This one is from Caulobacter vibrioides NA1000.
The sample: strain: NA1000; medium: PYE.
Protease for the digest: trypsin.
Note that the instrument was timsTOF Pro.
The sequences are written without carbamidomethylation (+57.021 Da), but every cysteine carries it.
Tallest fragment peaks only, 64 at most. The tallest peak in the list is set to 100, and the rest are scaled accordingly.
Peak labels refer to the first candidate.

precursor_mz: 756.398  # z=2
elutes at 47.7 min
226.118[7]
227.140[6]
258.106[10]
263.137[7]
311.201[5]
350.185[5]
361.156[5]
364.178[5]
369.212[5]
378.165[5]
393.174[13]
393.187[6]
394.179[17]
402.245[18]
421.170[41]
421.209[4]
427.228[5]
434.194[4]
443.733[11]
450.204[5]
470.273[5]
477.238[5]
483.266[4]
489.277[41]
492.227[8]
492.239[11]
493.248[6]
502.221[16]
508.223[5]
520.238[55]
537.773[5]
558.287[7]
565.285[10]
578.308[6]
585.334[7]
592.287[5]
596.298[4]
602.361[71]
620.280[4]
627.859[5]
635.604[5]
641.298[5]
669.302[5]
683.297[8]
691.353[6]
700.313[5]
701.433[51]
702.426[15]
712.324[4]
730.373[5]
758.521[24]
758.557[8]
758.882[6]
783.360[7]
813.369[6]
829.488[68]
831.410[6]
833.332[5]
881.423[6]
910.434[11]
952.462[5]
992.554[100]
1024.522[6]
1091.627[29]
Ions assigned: b3 = 258.106 | internal YV = 263.137 | internal DYV = 378.165 | a4 = 393.174 | y4 = 402.245 | b4 = 421.170 | y5 = 489.277 | b5-H2O = 502.221 | b5 = 520.238 | y6-NH3 = 585.334 | y6 = 602.361 | b6 = 683.297 | y7 = 701.433 | y8 = 829.488 | b8 = 910.434 | y9 = 992.554 | y10 = 1091.627
Assignment: AADYVYQVISGAVR
Match confidence: secure
PTMs: none
Molecular formula: C68H106N18O21
Theoretical neutral mass: 1510.7780 Da
Matched intensity: 64%
Cleavages seen: 8 of 13
Protein: Hypoxia transcriptional regulator FixK (fixK, A0A0H3C6K6)
Measured neutral mass: 1510.781 Da
Peptide ends: one end was not made by the enzyme
Order not fixed by the main ion series: A1-D3, G11-R14